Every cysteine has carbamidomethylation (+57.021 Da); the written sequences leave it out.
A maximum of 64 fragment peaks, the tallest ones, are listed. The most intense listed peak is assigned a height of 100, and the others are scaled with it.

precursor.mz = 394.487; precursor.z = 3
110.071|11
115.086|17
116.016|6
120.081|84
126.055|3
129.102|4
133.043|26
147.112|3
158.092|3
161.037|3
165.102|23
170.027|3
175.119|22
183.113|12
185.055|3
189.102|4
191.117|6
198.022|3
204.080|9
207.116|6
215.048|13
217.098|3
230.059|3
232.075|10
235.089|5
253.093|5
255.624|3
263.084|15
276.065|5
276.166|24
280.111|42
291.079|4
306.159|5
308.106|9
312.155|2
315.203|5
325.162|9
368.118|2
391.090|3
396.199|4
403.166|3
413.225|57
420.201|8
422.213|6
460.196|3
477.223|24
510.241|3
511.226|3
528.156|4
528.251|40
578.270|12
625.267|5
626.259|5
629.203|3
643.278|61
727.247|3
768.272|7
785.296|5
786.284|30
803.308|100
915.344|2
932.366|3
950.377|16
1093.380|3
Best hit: ACFCDDHTR, probability 99%
Mods: only the fixed ones
Monoisotopic mass: 1180.4390 Da
Matched intensity: 72%
Backbone bonds with an ion: 7 of 8
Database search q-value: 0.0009
Peak labels:
110.071|11 = imm H
115.086|17 = unknown
116.016|6 = unknown
120.081|84 = imm F
126.055|3 = unknown
129.102|4 = unknown
133.043|26 = imm C(cam)
147.112|3 = unknown
158.092|3 = y1-NH3
161.037|3 = unknown
165.102|23 = unknown
170.027|3 = unknown
175.119|22 = y1
183.113|12 = unknown
185.055|3 = unknown
189.102|4 = unknown
191.117|6 = unknown
198.022|3 = unknown
204.080|9 = a2
207.116|6 = y3(2+)
215.048|13 = unknown
217.098|3 = unknown
230.059|3 = unknown
232.075|10 = b2
235.089|5 = unknown
253.093|5 = int DH
255.624|3 = y4-H2O(2+)
263.084|15 = unknown
276.065|5 = int CD
276.166|24 = y2
280.111|42 = int CF-CO
291.079|4 = unknown
306.159|5 = unknown
308.106|9 = int CF
312.155|2 = unknown
315.203|5 = unknown
325.162|9 = unknown
368.118|2 = int DDH
391.090|3 = int CDD
396.199|4 = y3-NH3
403.166|3 = unknown
413.225|57 = y3
420.201|8 = unknown
422.213|6 = unknown
460.196|3 = unknown
477.223|24 = unknown
510.241|3 = y4-H2O
511.226|3 = y4-NH3
528.156|4 = unknown
528.251|40 = y4
578.270|12 = unknown
625.267|5 = y5-H2O
626.259|5 = unknown
629.203|3 = unknown
643.278|61 = y5
727.247|3 = unknown
768.272|7 = unknown
785.296|5 = y6-H2O
786.284|30 = y6-NH3
803.308|100 = y6
915.344|2 = unknown
932.366|3 = y7-H2O
950.377|16 = y7
1093.380|3 = y8-NH3

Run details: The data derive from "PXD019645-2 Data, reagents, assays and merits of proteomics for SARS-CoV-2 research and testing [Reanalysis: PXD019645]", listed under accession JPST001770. The proteins underwent trypsin digestion. Data acquired on Orbitrap Fusion Lumos.